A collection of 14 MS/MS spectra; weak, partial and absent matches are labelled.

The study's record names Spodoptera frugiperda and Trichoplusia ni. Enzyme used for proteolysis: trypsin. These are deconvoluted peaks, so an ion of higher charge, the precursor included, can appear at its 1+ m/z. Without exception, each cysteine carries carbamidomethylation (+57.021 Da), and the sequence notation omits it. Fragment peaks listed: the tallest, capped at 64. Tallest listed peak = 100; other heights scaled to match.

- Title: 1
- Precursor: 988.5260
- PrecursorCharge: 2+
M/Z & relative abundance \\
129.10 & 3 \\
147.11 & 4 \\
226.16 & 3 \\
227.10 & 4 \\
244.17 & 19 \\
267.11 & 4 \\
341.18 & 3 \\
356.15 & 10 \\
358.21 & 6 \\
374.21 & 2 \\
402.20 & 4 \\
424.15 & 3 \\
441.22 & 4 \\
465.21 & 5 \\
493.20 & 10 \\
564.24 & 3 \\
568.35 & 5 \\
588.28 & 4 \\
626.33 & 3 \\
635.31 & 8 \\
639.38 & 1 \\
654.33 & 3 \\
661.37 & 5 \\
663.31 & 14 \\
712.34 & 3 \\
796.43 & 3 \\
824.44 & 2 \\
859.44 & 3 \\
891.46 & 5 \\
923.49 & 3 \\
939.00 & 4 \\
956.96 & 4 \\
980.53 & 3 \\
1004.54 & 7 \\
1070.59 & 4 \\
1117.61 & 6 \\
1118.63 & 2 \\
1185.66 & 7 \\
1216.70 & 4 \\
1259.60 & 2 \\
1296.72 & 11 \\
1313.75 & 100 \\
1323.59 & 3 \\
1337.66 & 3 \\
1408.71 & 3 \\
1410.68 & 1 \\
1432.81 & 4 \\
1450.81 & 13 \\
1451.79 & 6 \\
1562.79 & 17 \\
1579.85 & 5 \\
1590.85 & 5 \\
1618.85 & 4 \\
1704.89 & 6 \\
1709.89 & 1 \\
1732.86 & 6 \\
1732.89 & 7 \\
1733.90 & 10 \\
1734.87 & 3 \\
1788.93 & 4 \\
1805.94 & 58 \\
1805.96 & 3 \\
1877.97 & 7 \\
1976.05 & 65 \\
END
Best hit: not identified
Measured neutral mass: 1975.037 Da

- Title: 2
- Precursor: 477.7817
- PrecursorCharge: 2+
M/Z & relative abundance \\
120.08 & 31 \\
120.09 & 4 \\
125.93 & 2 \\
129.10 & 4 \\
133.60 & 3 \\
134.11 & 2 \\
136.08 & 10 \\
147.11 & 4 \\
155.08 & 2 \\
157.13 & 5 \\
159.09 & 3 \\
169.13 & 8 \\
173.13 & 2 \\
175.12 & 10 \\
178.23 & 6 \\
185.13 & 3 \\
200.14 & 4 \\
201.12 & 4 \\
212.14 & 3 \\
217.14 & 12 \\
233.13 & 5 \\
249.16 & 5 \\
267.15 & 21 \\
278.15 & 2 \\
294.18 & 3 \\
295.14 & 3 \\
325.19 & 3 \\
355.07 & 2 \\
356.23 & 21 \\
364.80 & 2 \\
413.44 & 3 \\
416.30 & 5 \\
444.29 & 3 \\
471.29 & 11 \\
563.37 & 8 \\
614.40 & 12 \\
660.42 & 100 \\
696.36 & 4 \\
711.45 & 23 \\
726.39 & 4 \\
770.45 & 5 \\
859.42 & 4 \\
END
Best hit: FFPFLKR
Certainty: unlikely, 35%
Other possibilities: none found
Measured neutral mass: 953.549 Da
Interpreted peaks: {"y(5)": 660.42, "imm(F)": 120.08, "a(2)": 267.15, "y(1)": 175.12, "y(4)": 563.37, "y(3)": 416.30, "b(2)": 295.14}

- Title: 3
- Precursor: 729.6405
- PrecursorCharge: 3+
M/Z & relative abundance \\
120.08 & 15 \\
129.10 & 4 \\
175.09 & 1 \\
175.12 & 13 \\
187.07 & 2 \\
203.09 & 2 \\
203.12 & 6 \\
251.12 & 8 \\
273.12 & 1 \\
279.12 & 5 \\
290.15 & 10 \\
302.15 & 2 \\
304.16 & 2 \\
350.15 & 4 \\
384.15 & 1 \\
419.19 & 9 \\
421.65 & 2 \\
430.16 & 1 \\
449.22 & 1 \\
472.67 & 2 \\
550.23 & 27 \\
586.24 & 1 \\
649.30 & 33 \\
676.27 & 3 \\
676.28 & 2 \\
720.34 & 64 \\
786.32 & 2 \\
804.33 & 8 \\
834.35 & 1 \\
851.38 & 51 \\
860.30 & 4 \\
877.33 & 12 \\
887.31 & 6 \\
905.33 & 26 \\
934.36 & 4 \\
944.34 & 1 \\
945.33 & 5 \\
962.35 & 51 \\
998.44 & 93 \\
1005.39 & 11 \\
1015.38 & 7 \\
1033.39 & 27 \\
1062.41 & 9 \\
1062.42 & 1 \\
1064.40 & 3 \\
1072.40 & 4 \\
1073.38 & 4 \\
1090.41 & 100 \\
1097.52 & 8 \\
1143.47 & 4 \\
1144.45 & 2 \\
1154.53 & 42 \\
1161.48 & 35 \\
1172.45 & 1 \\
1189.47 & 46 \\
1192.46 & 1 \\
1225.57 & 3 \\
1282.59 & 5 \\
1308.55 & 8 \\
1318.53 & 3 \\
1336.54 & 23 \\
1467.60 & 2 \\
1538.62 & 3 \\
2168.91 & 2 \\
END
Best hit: unassigned
Measured neutral mass: 2185.900 Da

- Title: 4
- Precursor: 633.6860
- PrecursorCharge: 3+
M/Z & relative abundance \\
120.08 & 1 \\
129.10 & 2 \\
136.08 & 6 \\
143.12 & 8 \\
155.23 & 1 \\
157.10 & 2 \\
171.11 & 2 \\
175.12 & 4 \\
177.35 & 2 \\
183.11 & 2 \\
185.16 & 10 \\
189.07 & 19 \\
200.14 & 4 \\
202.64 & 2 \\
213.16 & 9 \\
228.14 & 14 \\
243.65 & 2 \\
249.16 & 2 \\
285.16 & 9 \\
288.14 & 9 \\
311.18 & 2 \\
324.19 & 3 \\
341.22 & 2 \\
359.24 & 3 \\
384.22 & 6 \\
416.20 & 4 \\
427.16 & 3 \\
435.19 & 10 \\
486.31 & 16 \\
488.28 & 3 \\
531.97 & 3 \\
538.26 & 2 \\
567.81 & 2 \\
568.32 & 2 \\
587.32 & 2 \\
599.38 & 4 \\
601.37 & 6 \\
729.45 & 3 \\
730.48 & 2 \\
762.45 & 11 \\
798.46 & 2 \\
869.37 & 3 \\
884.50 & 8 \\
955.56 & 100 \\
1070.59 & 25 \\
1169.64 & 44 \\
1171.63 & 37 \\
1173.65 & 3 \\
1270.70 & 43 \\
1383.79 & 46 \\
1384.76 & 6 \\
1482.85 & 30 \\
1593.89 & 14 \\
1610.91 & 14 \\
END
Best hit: no reliable match
Measured neutral mass: 1898.036 Da

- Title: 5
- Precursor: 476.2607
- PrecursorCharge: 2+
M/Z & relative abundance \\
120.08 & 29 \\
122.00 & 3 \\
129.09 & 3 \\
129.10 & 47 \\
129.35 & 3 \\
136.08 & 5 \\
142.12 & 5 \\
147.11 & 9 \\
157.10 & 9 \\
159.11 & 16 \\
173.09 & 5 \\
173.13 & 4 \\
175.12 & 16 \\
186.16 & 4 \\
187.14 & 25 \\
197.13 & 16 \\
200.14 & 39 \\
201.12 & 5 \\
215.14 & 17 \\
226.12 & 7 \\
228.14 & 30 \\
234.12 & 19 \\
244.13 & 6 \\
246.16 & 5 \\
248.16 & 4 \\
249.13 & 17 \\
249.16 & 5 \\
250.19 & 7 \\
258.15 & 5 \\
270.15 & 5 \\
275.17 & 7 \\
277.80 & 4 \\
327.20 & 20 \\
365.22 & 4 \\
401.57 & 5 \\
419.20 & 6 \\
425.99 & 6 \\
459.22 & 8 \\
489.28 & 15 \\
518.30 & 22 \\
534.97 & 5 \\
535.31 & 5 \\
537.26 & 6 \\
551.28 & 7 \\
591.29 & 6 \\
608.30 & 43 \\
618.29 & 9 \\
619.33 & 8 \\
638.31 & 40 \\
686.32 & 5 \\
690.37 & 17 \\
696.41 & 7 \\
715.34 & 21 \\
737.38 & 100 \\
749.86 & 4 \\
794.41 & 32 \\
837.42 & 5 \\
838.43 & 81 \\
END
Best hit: ITVSEFQK
Certainty: probable, 95%
Other possibilities: none found
Molecular formula: C43H70N10O14 | Mass error: -0.5 ppm | Source protein: Microtubule-associated protein futsch-like (LOC113493773, A0A7E5VH64) | Measured neutral mass: 950.507 Da | Residues whose order the peaks leave open: S4-F6
Interpreted peaks: {"y(6)": 737.38, "y(7)": 838.43, "y(1)-H2O": 129.10, "y(5)": 638.31, "imm(F)": 120.08, "a(2)": 187.14, "b(2)": 215.14, "b(2)-H2O": 197.13, "y(1)": 147.11, "y(2)": 275.17, "y(2)-NH3": 258.15}

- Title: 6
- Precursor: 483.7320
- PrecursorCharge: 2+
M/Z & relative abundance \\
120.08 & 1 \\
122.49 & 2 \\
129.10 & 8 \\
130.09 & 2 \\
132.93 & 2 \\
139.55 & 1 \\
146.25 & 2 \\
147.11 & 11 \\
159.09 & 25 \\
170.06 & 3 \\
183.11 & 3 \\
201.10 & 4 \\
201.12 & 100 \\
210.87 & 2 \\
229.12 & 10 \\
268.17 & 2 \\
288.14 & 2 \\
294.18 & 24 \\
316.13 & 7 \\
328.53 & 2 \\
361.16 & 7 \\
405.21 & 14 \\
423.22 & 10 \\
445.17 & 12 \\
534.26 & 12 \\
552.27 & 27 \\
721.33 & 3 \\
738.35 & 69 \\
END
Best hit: DLWEEFK
Certainty: probable, 90%
Other possibilities: none found
Molecular formula: C46H63N9O14 | Mass error: -0.0 ppm | Source protein: Protein timeless homolog (LOC113500526, A0A7E5W9J4) | Measured neutral mass: 965.449 Da | Residues whose order the peaks leave open: D1-L2
Interpreted peaks: {"a(2)": 201.12, "y(5)": 738.35, "y(4)": 552.27, "imm(W)": 159.09, "y(2)": 294.18, "y(3)-H2O": 405.21, "y(4)-H2O": 534.26, "internal WEE": 445.17, "y(1)": 147.11, "y(3)": 423.22, "b(2)": 229.12, "y(1)-H2O": 129.10, "internal WE": 316.13, "y(5)-NH3++": 361.16, "internal WE-CO": 288.14, "y(1)-NH3": 130.09, "imm(F)": 120.08}

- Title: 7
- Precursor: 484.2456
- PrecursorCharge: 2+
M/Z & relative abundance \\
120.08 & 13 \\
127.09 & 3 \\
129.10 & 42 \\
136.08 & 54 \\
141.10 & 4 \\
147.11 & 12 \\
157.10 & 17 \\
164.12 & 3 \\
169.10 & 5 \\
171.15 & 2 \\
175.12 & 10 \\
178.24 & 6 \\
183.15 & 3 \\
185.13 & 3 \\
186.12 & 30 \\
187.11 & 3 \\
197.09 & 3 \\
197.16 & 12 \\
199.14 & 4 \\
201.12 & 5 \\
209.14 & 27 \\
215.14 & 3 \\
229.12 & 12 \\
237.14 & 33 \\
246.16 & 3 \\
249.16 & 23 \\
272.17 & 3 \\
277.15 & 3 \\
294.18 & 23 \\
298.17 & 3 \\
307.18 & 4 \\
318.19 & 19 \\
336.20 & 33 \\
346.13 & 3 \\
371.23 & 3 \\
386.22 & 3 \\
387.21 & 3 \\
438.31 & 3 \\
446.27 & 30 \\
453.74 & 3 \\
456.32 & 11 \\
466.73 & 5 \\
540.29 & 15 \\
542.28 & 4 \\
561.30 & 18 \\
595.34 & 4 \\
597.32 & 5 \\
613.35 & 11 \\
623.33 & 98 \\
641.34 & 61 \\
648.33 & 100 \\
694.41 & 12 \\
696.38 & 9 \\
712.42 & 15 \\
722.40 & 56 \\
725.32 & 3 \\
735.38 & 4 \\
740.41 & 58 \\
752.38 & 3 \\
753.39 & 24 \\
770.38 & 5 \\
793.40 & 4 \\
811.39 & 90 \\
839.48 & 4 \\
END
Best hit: no confident match
Measured neutral mass: 966.477 Da

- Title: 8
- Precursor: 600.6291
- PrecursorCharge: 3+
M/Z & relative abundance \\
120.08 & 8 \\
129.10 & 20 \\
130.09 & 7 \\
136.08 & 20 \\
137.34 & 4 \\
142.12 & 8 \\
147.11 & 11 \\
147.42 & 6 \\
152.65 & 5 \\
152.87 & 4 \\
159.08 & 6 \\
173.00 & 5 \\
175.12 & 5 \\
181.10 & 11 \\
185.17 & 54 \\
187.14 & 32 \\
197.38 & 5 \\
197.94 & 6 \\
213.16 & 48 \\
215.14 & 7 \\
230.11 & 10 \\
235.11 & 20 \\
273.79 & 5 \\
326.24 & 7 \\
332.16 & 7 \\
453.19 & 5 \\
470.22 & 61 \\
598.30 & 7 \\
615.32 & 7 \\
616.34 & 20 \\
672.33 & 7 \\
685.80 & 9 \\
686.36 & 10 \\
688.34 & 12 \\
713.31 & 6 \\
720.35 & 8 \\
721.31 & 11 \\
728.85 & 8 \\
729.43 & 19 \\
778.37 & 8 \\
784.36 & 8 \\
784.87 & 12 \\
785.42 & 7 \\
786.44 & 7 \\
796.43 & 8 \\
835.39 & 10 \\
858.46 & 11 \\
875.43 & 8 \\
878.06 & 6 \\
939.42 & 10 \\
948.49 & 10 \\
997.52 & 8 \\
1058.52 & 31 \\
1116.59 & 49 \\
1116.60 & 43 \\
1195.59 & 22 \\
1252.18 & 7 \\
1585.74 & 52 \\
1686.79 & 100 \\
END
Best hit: LTENFHFDLNHDAVK
Certainty: probable, 90%
Other possibilities: none found
Molecular formula: C81H118N22O25 | Mass error: +0.9 ppm | Source protein: Dedicator of cytokinesis protein 9 isoform X2 (LOC113501518, A0A7E5WEA8) | Measured neutral mass: 1798.865 Da | Residues whose order the peaks leave open: N4-F5, F7-D8, L9-V14
Interpreted peaks: {"y(14)": 1686.79, "y(13)": 1585.74, "a(2)": 187.14, "y(9)": 1058.52, "y(10)": 1195.59, "y(1)-H2O": 129.10, "y(1)": 147.11, "y(14)-NH3++": 835.39, "y(12)-NH3++": 720.35, "y(12)++": 728.85, "y(13)-H2O++": 784.36, "y(7)": 796.43, "imm(F)": 120.08, "y(10)++": 598.30, "y(1)-NH3": 130.09, "b(2)": 215.14}

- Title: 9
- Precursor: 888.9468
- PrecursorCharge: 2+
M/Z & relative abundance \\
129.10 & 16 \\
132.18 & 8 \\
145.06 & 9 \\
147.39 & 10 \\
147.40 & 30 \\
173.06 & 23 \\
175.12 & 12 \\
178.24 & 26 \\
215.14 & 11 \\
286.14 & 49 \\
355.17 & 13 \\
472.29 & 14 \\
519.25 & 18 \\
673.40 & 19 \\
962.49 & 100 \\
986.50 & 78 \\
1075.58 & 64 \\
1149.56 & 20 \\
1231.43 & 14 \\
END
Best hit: none found
Measured neutral mass: 1775.879 Da

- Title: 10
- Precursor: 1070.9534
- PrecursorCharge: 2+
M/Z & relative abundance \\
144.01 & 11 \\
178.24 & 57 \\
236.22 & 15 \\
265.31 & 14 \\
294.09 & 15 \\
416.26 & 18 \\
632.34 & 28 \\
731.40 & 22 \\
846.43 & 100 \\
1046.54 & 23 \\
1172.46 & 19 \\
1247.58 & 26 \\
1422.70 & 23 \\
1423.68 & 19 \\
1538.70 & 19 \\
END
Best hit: M[Oxidation]NQGGGLACCAVCNEISQR
Certainty: possible, 60%
Other possibilities: none found
Measured neutral mass: 2139.892 Da
Interpreted peaks: {"y(5)": 632.34}

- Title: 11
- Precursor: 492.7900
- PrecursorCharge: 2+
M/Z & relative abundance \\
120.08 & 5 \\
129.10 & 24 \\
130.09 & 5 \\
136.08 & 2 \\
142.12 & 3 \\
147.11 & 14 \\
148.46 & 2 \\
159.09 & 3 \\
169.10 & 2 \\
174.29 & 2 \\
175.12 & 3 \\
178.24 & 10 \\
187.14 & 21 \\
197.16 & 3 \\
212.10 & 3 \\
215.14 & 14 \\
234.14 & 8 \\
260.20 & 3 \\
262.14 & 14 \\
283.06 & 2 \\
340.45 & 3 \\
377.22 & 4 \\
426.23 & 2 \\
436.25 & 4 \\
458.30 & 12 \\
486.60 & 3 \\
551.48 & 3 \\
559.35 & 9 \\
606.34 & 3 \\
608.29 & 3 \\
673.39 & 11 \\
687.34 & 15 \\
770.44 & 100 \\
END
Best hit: ITPNTPTLK
Certainty: likely, 75%
Other possibilities: ITPNTPTIK (unlikely, 25%)
These differ only by I and L, which have the same mass.
Measured neutral mass: 983.565 Da
Interpreted peaks (top candidate): {"y(7)": 770.44, "y(1)-H2O": 129.10, "a(2)": 187.14, "y(1)": 147.11, "b(2)": 215.14, "y(4)": 458.30, "y(6)": 673.39, "y(5)": 559.35, "y(1)-NH3": 130.09, "y(7)-NH3++": 377.22, "y(8)++": 436.25, "internal PN": 212.10, "y(2)": 260.20}

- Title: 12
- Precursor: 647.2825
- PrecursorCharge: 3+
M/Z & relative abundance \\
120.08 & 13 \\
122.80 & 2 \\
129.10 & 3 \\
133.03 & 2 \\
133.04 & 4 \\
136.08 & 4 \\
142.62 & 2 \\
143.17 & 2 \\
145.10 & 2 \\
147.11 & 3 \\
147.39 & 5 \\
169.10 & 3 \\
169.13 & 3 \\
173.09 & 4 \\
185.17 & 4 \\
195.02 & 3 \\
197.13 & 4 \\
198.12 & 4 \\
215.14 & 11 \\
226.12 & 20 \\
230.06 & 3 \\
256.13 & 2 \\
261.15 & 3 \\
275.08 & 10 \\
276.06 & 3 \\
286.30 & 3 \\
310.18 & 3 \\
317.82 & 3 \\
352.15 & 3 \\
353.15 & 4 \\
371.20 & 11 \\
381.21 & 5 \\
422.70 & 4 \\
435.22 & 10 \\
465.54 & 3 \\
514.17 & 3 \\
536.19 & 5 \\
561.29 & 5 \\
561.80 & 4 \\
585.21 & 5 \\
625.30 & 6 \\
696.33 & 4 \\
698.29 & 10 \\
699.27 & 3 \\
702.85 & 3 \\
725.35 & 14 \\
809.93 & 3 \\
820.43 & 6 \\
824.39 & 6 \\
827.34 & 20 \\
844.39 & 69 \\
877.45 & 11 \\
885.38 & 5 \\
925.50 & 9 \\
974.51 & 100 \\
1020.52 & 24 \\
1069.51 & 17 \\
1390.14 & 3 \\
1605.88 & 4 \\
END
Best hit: DCTHALELNCDSAAAYK selected as M+1
Certainty: probable, 90%
Other possibilities: none found
Molecular formula: C79H123N23O30S2 | Measured neutral mass: 1938.826 Da (M+1 peak) | Residues whose order the peaks leave open: D1-C2, T3-H4, L8-N9, D11-A14
Interpreted peaks: {"b(7)": 827.34, "y(7)": 725.35, "y(4)-NH3": 435.22, "b(6)": 698.29, "b(5)": 585.21, "y(8)": 885.38, "y(3)": 381.21, "imm(C(cam))": 133.04, "imm(Y)": 136.08, "b(2)": 276.06, "y(2)": 310.18, "b(4)": 514.17, "y(1)-H2O": 129.10, "y(1)": 147.11}

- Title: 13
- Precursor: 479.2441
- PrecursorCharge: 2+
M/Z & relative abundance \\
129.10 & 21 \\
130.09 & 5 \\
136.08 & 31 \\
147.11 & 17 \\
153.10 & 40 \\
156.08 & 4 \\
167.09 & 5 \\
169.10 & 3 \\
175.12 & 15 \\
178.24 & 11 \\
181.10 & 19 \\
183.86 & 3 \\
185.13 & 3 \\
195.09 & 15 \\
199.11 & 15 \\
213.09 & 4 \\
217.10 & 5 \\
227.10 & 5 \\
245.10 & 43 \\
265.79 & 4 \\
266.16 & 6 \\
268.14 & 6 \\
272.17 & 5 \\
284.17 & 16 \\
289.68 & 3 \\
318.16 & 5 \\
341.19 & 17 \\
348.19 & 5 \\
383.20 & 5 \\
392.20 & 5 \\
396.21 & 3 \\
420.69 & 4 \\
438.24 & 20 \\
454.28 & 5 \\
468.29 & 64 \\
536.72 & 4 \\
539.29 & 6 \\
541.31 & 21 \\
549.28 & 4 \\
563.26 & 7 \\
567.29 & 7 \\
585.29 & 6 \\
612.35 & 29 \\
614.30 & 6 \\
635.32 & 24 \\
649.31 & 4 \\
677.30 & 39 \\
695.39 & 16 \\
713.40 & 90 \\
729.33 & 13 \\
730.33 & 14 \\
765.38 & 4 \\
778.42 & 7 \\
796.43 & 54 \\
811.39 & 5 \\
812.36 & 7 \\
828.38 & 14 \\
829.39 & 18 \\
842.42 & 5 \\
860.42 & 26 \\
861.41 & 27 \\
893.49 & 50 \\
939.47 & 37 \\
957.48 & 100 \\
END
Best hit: unknown
Measured neutral mass: 956.474 Da

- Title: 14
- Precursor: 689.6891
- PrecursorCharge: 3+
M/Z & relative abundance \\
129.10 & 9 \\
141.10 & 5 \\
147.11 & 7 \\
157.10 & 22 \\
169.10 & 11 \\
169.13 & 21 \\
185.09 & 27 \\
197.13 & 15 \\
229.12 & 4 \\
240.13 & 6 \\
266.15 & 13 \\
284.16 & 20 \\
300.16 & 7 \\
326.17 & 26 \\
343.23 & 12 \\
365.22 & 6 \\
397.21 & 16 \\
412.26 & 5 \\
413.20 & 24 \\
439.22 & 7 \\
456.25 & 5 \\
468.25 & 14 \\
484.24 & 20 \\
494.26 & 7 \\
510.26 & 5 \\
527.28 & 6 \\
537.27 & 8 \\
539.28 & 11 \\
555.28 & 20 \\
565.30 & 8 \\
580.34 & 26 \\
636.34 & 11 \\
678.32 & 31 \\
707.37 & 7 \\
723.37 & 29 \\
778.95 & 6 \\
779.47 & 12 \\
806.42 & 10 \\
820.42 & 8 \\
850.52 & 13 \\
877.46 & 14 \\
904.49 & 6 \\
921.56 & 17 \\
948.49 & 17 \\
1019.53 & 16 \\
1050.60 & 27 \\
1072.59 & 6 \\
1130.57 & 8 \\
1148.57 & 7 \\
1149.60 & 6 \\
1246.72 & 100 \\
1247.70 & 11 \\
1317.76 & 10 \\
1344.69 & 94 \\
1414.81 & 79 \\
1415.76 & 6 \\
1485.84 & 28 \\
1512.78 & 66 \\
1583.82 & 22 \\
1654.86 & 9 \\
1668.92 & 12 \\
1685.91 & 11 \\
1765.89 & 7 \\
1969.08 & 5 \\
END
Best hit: GLLCKFSNDLVPFLCQR
Certainty: possible, 50%
Other possibilities: none found
Measured neutral mass: 2066.045 Da
Interpreted peaks: {"b(12)": 1344.69, "y(5)": 723.37, "b(7)": 806.42, "y(6)": 820.42, "b(10)-H2O": 1130.57, "y(9)-H2O++": 565.30, "b(10)": 1148.57}